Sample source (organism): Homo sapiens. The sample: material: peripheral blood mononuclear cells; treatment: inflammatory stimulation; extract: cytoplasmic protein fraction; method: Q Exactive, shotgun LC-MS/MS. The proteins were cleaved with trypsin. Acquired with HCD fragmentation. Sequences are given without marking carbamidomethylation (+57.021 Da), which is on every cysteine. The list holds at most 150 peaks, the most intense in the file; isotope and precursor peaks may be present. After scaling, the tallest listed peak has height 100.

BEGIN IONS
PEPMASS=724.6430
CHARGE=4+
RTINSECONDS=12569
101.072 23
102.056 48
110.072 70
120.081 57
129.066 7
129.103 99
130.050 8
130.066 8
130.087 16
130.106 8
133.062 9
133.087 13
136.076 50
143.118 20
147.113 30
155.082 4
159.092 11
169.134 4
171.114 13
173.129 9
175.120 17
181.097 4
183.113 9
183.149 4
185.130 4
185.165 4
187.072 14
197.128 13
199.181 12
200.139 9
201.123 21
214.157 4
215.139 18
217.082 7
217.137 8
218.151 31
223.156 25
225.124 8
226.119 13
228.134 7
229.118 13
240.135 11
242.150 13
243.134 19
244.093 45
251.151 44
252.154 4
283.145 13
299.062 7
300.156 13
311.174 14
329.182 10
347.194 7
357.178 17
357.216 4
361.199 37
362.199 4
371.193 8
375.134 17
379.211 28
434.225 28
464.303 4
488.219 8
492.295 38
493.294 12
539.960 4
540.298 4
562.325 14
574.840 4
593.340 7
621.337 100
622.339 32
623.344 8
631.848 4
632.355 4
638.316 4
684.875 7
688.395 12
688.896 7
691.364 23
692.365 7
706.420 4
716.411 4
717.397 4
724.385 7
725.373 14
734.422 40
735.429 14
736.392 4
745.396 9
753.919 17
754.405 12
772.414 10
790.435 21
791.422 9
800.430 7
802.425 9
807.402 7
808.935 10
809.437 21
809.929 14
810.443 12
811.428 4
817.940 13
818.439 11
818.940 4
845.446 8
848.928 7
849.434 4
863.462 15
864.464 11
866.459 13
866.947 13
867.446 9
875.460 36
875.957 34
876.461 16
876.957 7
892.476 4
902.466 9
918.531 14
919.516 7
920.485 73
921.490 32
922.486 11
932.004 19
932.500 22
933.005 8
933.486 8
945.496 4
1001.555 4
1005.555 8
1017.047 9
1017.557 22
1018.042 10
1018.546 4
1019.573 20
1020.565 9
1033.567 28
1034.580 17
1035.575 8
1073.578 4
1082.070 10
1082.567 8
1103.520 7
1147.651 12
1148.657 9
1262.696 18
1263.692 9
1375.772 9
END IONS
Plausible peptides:
1. HLQIEIEGLIDQMIDKTKVEKSEAK | 99%
PTMs: none
Elemental formula: C126H215N33O42S
Monoisotopic mass: 2894.5423 Da
Explained intensity: 75%
Cleavages seen: 22 of 24
From protein: Protein diaphanous homolog 1 (DIAPH1, O60610)
Observed mass: 2894.543 Da
Residues whose order the peaks leave open: H1-L2, D15-K16
Labelled peaks: 147.113 -> y1; 218.151 -> y2; 347.194 -> y3; 434.225 -> y4; 562.325 -> y5; 691.364 -> y6; 790.435 -> y7; 918.531 -> y8; 1019.573 -> y9; 1262.696 -> y11; 631.848 -> y11^2; 1375.772 -> y12; 688.395 -> y12^2; 753.919 -> y13^2; 817.940 -> y14^2; 875.460 -> y15^2; 932.004 -> y16^2; 1017.047 -> y18^2; 251.151 -> b2; 379.211 -> b3; 492.295 -> b4; 621.337 -> b5; 311.174 -> b5^2; 734.422 -> b6; 863.462 -> b7; 920.485 -> b8; 1033.567 -> b9; 129.103 -> y1-H2O; 130.087 -> y1-NH3; 200.139 -> y2-H2O; 201.123 -> y2-NH3; 329.182 -> y3-H2O; 772.414 -> y7-H2O; 1001.555 -> y9-H2O; 745.396 -> y13-NH3^2; 809.437 -> y14-NH3^2; 866.459 -> y15-H2O^2; 866.947 -> y15-NH3^2; 361.199 -> b3-H2O; 716.411 -> b6-H2O; 717.397 -> b6-NH3; 845.446 -> b7-H2O; 902.466 -> b8-H2O; 808.935 -> b14-NH3^2; 223.156 -> a2; 593.340 -> a5; 143.118 -> int(GL-CO); 171.114 -> int(GL); 187.072 -> int(EG); 214.157 -> int(LQ-CO); 215.139 -> int(IE-CO); 217.082 -> int(SE); 225.124 -> int(IE-H2O); 229.118 -> int(ID); 242.150 -> int(LQ); 243.134 -> int(IE); 244.093 -> int(DQ); 300.156 -> int(IEG); 357.178 -> int(IDQ); 357.216 -> int(IDK); 371.193 -> int(QIE); 375.134 -> int(DQM); 488.219 -> int(IDQM); 101.072 -> Q immonium; 102.056 -> E immonium; 110.072 -> H immonium; 252.154 -> b2 M+1; 362.199 -> b3-H2O M+1; 493.294 -> b4 M+1; 622.339 -> b5 M+1; 623.344 -> b5 M+2; 632.355 -> y11^2 M+1; 688.896 -> y12^2 M+1; 692.365 -> y6 M+1; 735.429 -> b6 M+1; 818.439 -> y14^2 M+1; 818.940 -> y14^2 M+2; 864.464 -> b7 M+1; 867.446 -> y15-NH3^2 M+1; 875.957 -> y15^2 M+1; 876.461 -> y15^2 M+2; 876.957 -> y15^2 M+3; 921.490 -> b8 M+1; 922.486 -> b8 M+2; 932.500 -> y16^2 M+1; 933.005 -> y16^2 M+2; 1017.557 -> y18^2 M+1; 1263.692 -> y11 M+1